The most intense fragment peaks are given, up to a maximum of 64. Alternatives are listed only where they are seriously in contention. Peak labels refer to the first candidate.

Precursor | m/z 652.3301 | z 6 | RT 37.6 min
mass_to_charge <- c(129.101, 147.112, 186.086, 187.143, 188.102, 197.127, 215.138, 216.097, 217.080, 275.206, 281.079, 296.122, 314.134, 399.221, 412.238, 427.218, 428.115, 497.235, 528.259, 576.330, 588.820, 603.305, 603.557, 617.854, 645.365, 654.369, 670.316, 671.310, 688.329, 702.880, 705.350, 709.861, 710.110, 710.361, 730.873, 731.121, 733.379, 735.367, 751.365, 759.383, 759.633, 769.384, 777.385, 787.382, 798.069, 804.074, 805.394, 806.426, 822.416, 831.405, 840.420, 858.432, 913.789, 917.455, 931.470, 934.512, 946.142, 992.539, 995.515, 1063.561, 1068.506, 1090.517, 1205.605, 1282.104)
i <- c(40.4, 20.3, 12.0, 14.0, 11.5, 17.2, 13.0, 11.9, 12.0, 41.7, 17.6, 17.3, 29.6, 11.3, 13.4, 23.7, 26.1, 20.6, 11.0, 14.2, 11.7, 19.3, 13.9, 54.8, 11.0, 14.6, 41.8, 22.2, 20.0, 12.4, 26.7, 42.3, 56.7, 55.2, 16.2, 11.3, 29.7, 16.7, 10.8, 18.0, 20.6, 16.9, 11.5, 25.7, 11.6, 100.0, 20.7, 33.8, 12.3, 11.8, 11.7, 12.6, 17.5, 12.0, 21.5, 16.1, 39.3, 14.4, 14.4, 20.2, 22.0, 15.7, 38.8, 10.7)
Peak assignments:
- y1 +K, 147.112
- y2 +K, 275.206
- y5 +SVD, 576.330
- y7 +TE, 806.426
- y8 +K, 934.512
- y9 +E, 1063.561
- y10++ +I, 588.820
- y11++ +I, 645.365
- y12++ +D, 702.880
- y16++, 931.470
- y17++ +K, 995.515
- y19+++ +AH, 733.379
- y21++ +PD, 1205.605
- y21+++, 804.074
- y24+++ +SEI, 913.789
- y25+++ +P, 946.142
- b7, 688.329
- b8 +V, 787.382
- b9 +A, 858.432
- y1-H2O, 129.101
- y14-H2O++, 822.416
- b5-NH3, 497.235
- b7-H2O, 670.316
- b8-H2O, 769.384
- b9-H2O, 840.420
- AN internal, 186.086
- NT-CO internal, 188.102
- NT internal, 216.097
- SE internal, 217.080
- PSE-H2O internal, 296.122
- PSE internal, 314.134
- PSEI internal, 427.218
Candidates:
- QLGNTSSVANTPSEIPDAHKAEQEDIIEKTESVDKK: 0.99
Mods: none
Calculated mass: 3907.9287 Da
Precursor mass error: +2.1 ppm
Intensity explained: 54%
Cleavages seen: 18 of 35
From protein: SWI/SNF complex subunit SWI3 (SWI3, P32591)
Residues: 225-260
Species: Saccharomyces cerevisiae
Measured neutral mass: 3907.937 Da

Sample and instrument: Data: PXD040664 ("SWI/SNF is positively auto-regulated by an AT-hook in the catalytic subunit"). The sample under study is from Saccharomyces cerevisiae. The sample: material: purified SWI/SNF complex bound to nucleosomes; treatment: BS3 crosslinking; dose: 115 uM BS3; time: 2 h crosslinking. Proteins were proteolysed with trypsin. Instrument: LTQ Orbitrap Elite; fragmentation: HCD.